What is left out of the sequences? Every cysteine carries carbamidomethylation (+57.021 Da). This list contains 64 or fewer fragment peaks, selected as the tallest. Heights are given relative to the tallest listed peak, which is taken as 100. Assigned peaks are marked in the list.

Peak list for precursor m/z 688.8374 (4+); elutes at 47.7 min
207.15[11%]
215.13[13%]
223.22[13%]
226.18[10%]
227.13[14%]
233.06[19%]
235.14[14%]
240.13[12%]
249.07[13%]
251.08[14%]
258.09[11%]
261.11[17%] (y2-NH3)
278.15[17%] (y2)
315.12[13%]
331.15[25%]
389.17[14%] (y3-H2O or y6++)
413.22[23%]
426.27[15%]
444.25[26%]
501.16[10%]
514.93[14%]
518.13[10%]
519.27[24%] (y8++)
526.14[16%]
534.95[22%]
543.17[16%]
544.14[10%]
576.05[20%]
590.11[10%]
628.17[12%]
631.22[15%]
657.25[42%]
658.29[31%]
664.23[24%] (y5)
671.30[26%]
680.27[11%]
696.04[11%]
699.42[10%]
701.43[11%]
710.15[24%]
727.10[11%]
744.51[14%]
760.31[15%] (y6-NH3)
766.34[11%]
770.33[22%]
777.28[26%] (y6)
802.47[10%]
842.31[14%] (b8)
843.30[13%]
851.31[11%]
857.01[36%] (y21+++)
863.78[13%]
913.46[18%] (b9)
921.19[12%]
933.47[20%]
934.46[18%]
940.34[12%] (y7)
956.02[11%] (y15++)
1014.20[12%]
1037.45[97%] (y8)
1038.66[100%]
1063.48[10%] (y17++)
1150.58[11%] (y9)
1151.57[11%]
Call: ALADKEVDANYFQHIPYLEQEMK [very strong]
Mods: none
Monoisotopic mass: 2751.3214 Da
Mass error: -0.3 ppm
Explained intensity: 29%
Backbone bonds with an ion: 10 of 22
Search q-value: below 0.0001
Organism: Bacillus subtilis
Residues whose order the peaks leave open: A1-L2, A3-E6, V7-D8, N10-H14, E19-E21, M22-K23

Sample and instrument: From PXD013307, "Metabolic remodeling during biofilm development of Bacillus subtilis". The sample derives from Bacillus subtilis subsp. subtilis NCIB 3610 = ATCC 6051 = DSM 10. Conditions of this sample: strain: NCIB 3610; material: pellicle biofilm cells; time: 32 h. The protease used was trypsin. For these spectra the fragmentation method was HCD. Expect fragment mass errors of up to 0.5 m/z.